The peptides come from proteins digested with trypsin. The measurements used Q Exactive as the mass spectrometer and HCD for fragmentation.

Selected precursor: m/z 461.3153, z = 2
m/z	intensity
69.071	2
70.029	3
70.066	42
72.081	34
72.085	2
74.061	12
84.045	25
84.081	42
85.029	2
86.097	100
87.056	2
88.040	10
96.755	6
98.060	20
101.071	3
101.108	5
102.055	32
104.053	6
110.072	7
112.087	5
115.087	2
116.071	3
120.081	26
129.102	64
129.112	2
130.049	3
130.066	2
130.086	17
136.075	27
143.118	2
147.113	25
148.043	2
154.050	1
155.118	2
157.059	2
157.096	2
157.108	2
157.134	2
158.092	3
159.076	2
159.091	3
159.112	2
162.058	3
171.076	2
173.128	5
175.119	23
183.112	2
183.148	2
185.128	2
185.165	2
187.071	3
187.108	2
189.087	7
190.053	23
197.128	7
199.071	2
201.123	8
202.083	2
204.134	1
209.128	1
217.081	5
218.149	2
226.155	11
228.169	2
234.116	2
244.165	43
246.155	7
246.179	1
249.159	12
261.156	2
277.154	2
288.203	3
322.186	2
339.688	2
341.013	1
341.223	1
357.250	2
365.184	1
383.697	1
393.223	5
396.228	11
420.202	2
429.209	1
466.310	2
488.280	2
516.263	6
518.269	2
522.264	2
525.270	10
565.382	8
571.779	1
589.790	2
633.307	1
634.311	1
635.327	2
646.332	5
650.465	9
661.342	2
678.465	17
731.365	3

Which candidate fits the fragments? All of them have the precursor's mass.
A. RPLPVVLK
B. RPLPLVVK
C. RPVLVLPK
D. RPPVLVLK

Candidate C, RPVLVLPK.

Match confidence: 95%
Peaks accounted for:
y1+	147.113
y2+	244.165
y3+	357.250
b4+	466.310
b5+	565.382
b6+	678.465
y1-H2O+	129.102
y1-NH3+	130.086
y2-H2O+	226.155
a1+	129.112
a6+	650.465
imm(P)	70.066
imm(V)	72.081
imm(K-NH3)	84.081
imm(L/I)	86.097
imm(K)	101.108
imm(R-NH3)	112.087